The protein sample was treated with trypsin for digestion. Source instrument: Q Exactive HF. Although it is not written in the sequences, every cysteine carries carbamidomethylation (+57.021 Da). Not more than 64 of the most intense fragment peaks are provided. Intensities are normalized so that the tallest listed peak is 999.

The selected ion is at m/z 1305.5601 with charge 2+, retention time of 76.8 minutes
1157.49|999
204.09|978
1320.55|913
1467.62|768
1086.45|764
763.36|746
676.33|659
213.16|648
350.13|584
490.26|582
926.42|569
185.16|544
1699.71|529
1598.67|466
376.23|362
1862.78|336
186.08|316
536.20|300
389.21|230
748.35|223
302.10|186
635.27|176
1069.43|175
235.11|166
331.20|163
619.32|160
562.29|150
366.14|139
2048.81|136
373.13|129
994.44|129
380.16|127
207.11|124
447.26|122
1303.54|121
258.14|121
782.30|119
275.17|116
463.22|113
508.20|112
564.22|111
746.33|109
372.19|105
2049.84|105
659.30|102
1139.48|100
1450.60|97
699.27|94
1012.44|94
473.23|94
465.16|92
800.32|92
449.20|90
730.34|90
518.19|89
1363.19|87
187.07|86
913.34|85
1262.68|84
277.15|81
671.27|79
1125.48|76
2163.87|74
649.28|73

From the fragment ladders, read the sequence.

The uncharged mass of the precursor at m/z 1305.5601 (2+) is 2609.106 Da.

For the y series, read from the C-terminus and start from water plus a proton (19.018):
y2 275.17: +256.15 = possibly K + Q (order not shown)
y3 389.21: +114.04 = N
y4 490.26: +101.05 = T
y 676.33: +186.07 = possibly W, or A + D, or E + G (order not shown)
y 763.36: +87.03 = S
y 926.42: +163.06 = Y
y 1086.45: +160.03 = C(+57.02)
y 1157.49: +71.04 = A
y 1320.55: +163.06 = Y
y 1467.62: +147.07 = F
y 1598.67: +131.05 = M
y 1699.71: +101.04 = T
y 1862.78: +163.07 = Y
y 2163.87: +301.09 = possibly D + W (order not shown)
Delta mass, final y ion to intact peptide (MH+): 446.24 = residues not identified by this step

With a proton (1.007) as the starting point, the b ladder from the N-terminus reads:
b2 213.16: +212.15 = possibly L/I + V (order not shown)
b3 376.23: +163.07 = Y
b4 447.26: +71.03 = A
b5 562.29: +115.03 = D
b 748.35: +186.06 = possibly W, or A + D, or E + G (order not shown)

Sequence with mass gaps: (212.15 Da)YAD(186.06 Da)YTMFYACYS(186.07 Da)TN(256.15 Da).

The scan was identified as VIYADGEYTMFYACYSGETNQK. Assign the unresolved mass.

VI weighs 212.152, for the gap of 212.15.
GE weighs 186.064, for the gap of 186.06.
GE weighs 186.064, for the gap of 186.07.
QK weighs 256.154, for the gap of 256.15.
The peptide's calculated mass is 2609.109 Da.

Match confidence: very high
Labelled peaks: 275.17 = y2; 389.21 = y3; 490.26 = y4; 676.33 = y6; 763.36 = y7; 926.42 = y8; 1086.45 = y9; 1157.49 = y10; 1320.55 = y11; 1467.62 = y12; 1598.67 = y13; 1699.71 = y14; 1862.78 = y15; 2163.87 = y18; 213.16 = b2; 376.23 = b3; 447.26 = b4; 562.29 = b5; 748.35 = b7; 258.14 = y2-17; 372.19 = y3-17; 473.23 = y4-17; 659.30 = y6-17; 746.33 = y7-17; 1069.43 = y9-17; 1139.48 = y10-18; 1450.60 = y12-17; 730.34 = b7-18; 1125.48 = b10-18; 185.16 = a2; 187.07 = int(AD); 207.11 = int(YA-28); 235.11 = int(YA); 277.15 = int(IY); 302.10 = int(DGE); 350.13 = int(YAD); 373.13 = int(ADGE); 463.22 = int(IYAD); 465.16 = int(DGEY)